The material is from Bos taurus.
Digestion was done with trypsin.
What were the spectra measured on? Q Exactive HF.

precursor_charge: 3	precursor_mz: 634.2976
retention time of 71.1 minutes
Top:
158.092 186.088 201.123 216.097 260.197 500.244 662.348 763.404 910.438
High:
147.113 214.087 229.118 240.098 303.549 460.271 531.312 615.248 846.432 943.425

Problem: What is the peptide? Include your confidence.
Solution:
1. NATNVEQSFM[Oxidation]TMAAEIK, near certain

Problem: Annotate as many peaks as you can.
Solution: 147.113 y(1), 158.092 a(2), 186.088 b(2), 201.123 int. VE-CO, 216.097 int. TN, 229.118 int. VE, 260.197 y(2), 460.271 y(4), 500.244 b(5), 531.312 y(5), 662.348 y(6), 763.404 y(7), 846.432 y(8)-CH4SO, 910.438 y(8)

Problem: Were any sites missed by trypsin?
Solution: Zero.